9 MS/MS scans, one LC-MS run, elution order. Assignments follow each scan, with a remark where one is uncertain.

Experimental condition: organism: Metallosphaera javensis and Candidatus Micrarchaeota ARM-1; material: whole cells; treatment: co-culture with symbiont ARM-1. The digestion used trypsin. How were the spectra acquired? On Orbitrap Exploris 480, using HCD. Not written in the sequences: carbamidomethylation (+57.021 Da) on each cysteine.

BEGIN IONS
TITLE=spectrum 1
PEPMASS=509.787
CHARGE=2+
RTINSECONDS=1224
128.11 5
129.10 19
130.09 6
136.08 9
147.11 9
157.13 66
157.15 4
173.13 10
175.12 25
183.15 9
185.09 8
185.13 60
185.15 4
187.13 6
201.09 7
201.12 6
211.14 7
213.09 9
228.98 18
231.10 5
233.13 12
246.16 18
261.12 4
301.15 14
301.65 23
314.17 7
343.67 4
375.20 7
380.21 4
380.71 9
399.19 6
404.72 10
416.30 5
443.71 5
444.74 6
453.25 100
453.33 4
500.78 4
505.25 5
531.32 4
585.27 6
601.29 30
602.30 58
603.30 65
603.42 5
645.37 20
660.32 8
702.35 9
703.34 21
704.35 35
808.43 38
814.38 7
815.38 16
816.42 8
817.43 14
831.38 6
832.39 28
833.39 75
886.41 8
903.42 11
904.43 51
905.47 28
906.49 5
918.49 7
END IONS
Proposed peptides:
1. LPYNDVK[Methyl]R - 85%
2. other - 15%
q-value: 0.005 | Measured neutral mass: 1017.559 Da
Assignments: 175.12 is y1, 416.30 is y3, 531.32 is y4, 645.37 is y5, 808.43 is y6, 404.72 is y6²⁺, 453.25 is y7²⁺, 211.14 is b2, 702.35 is b6, 444.74 is y7-NH3²⁺, 183.15 is a2, 500.78 is p-H2O²⁺, 136.08 is Y immonium

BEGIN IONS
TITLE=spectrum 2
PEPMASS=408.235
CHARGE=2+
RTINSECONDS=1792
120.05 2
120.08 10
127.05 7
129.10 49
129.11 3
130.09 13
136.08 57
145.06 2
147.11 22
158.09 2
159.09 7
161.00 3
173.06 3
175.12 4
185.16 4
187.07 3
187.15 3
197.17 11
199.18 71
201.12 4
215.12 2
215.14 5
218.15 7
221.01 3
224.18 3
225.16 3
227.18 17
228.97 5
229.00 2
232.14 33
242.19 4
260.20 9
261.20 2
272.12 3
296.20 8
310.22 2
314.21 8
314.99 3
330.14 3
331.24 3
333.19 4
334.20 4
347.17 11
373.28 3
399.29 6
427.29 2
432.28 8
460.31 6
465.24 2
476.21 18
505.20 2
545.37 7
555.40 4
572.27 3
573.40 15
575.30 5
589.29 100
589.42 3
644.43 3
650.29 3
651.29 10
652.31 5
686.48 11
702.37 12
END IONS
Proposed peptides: unassigned
Measured neutral mass: 814.455 Da

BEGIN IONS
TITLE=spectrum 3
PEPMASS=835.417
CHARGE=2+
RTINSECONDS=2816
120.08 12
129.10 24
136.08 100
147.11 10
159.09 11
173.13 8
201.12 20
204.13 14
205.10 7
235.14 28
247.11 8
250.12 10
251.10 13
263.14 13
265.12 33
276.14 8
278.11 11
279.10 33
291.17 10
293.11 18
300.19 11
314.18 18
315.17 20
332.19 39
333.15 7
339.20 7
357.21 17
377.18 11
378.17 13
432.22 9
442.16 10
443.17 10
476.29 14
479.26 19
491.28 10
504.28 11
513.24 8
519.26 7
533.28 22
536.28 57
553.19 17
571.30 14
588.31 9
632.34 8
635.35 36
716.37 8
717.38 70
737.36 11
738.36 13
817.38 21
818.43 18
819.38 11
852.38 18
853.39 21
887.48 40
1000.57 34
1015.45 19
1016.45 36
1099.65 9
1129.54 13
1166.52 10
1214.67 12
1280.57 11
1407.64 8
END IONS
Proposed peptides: no confident match
Measured neutral mass: 1668.819 Da

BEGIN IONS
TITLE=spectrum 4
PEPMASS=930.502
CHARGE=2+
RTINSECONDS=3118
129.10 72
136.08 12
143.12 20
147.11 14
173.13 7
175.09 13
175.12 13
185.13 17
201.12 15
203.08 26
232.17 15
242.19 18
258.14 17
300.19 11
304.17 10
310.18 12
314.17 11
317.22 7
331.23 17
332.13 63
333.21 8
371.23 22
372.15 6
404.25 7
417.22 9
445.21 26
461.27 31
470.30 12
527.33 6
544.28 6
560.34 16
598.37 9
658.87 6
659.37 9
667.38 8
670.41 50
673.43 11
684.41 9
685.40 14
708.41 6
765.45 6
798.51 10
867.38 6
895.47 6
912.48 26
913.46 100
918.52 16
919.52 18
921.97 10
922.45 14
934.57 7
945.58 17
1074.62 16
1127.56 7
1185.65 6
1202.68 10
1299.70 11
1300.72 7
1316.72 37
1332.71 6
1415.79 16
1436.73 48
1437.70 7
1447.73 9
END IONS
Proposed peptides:
1. MAELVNQEFKPLEVK[Methyl]A - 85%
2. other - 15%
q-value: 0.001 | Measured neutral mass: 1858.989 Da
Assignments: 232.17 is y2, 331.23 is y3, 670.41 is y6, 798.51 is y7, 945.58 is y8, 1074.62 is y9, 1202.68 is y10, 1316.72 is y11, 658.87 is y11²⁺, 1415.79 is y12, 708.41 is y12²⁺, 203.08 is b2, 332.13 is b3, 445.21 is b4, 544.28 is b5, 1185.65 is y10-NH3, 1299.70 is y11-NH3, 175.09 is a2, 417.22 is a4, 314.17 is AEL internal, 371.23 is EVK[Methyl] internal, 372.15 is NQE internal, 659.37 is y11²⁺+i

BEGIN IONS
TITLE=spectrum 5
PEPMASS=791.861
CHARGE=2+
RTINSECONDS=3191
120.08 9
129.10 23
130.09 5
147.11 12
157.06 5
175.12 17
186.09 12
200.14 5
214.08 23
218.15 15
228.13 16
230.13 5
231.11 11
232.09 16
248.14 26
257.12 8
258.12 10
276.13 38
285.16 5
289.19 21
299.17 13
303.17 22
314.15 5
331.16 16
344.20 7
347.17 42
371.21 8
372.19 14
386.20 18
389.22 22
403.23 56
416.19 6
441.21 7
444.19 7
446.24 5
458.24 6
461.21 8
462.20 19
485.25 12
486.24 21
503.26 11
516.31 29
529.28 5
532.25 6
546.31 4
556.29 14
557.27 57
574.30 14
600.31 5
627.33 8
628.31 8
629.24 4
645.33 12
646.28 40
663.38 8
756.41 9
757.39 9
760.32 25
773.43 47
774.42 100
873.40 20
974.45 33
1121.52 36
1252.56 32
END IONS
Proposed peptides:
1. SSGVMFTLNPSN[Deamidated]GDR - 90%
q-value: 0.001 | Measured neutral mass: 1581.707 Da
Assignments: 175.12 is y1, 347.17 is y3, 646.28 is y6, 760.32 is y7, 873.40 is y8, 974.45 is y9, 1252.56 is y11, 232.09 is b3, 331.16 is b4, 1121.52 is b11, 157.06 is b2-H2O, 214.08 is b3-H2O, 444.19 is b5-H2O, 303.17 is a4, 120.08 is F immonium

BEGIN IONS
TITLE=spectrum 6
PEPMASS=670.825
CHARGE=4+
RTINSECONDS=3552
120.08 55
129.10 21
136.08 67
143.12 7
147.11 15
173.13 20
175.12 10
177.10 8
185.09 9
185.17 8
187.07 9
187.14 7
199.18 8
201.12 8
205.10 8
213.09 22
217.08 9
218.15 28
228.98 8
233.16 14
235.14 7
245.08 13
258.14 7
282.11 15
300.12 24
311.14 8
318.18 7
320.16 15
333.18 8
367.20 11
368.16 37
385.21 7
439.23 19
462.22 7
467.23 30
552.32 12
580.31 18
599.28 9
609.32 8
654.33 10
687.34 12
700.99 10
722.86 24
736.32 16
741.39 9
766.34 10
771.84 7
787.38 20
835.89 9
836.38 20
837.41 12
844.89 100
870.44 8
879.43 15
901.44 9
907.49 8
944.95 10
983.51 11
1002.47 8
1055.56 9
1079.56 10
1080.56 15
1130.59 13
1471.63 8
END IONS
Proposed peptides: unknown
Measured neutral mass: 2679.271 Da

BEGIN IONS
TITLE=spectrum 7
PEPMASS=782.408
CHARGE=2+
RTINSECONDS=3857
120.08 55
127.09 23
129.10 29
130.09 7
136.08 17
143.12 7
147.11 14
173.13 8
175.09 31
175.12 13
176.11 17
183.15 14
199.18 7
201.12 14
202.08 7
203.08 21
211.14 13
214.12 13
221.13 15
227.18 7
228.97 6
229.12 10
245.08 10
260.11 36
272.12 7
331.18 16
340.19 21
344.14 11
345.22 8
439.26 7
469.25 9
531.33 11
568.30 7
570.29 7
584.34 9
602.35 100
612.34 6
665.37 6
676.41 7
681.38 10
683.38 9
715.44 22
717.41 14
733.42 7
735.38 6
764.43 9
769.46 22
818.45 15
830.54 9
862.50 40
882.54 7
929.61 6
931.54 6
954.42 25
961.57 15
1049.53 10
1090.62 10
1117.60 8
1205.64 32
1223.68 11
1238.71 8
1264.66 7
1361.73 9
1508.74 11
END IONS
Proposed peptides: unknown
Measured neutral mass: 1562.801 Da

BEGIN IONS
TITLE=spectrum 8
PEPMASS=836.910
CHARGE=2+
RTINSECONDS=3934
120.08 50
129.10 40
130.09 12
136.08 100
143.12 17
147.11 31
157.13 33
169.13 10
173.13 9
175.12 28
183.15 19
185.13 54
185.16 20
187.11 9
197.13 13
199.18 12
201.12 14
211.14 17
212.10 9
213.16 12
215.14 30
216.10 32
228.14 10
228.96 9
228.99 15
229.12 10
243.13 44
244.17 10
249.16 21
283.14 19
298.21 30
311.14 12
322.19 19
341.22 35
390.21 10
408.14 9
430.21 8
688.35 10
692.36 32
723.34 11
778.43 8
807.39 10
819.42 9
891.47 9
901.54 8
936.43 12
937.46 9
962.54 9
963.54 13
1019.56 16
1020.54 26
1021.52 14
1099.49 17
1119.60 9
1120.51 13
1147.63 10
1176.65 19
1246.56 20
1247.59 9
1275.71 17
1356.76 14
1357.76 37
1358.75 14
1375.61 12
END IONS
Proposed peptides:
1. AIIEFYEDPYDAVK - 99%
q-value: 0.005 | Measured neutral mass: 1671.805 Da
Assignments: 147.11 is y1, 692.36 is y6, 807.39 is y7, 936.43 is y8, 1099.49 is y9, 1246.56 is y10, 1375.61 is y11, 185.13 is b2, 298.21 is b3, 129.10 is y1-H2O, 130.09 is y1-NH3, 157.13 is a2, 120.08 is F immonium, 136.08 is Y immonium

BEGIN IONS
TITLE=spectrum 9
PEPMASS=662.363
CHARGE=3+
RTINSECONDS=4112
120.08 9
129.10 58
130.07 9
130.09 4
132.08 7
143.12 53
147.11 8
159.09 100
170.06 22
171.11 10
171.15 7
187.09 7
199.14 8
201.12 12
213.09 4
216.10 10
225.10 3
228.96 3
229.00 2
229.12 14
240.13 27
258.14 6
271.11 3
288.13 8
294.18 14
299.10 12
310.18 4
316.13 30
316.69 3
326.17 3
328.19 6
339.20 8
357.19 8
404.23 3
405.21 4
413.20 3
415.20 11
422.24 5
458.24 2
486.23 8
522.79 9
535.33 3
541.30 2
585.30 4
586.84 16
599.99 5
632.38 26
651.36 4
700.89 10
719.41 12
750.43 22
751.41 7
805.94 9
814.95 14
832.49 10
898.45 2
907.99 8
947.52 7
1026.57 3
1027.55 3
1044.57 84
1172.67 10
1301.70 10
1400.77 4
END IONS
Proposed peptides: not identified
Measured neutral mass: 1984.067 Da